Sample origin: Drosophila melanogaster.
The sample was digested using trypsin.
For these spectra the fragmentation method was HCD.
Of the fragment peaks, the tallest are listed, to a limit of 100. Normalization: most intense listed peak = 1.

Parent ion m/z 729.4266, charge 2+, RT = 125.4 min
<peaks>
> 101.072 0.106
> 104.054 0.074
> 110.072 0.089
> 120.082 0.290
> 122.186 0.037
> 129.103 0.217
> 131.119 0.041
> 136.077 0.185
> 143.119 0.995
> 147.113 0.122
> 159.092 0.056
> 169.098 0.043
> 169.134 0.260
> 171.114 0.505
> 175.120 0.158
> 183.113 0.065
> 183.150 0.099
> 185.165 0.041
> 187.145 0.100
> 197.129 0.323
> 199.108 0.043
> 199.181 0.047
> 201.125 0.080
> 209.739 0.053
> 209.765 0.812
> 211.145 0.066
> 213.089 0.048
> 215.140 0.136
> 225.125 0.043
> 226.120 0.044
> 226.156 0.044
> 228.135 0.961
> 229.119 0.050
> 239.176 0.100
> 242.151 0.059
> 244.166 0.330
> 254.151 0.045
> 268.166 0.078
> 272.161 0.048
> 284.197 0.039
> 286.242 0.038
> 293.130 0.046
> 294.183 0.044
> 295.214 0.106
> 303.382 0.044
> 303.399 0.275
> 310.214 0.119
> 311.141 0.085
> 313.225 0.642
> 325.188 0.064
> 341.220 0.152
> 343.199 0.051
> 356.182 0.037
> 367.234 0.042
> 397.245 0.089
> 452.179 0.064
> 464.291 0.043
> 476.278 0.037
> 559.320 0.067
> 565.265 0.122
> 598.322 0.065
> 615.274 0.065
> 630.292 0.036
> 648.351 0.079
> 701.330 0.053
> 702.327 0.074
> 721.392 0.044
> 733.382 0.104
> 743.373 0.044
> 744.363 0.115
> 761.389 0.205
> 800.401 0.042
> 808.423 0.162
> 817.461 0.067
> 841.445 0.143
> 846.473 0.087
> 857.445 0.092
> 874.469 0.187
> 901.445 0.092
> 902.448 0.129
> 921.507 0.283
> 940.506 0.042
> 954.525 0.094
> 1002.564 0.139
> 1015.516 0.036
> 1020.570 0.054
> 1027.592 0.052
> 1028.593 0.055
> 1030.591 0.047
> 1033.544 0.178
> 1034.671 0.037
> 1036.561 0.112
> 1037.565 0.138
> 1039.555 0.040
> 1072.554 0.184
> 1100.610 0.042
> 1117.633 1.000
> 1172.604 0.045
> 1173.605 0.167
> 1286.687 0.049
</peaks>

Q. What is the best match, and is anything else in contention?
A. GIGIPVLSSNYIPK (0.99)

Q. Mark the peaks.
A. 147.113 is y1+, 244.166 is y2+, 721.392 is y6+, 808.423 is y7+, 921.507 is y8+, 1020.570 is y9+, 1117.633 is y10+, 559.320 is y10++, 171.114 is b2+, 228.135 is b3+, 341.220 is b4+, 129.103 is y1-H2O+, 226.156 is y2-H2O+, 1002.564 is y9-H2O+, 1100.610 is y10-NH3+, 143.119 is a2+, 313.225 is a4+, 268.166 is internal-GIP, 284.197 is internal-IGI, 310.214 is internal-IPV, 367.234 is internal-GIPV, 397.245 is internal-PVLS, 452.179 is internal-SSNY, 598.322 is internal-PVLSSN, 136.077 is immonium Y

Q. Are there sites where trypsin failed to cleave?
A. Zero missed sites.

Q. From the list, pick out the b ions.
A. b2, b3 and b4.

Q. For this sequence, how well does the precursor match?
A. m/z calculated: 729.4218. Resulting error: +6.6 ppm.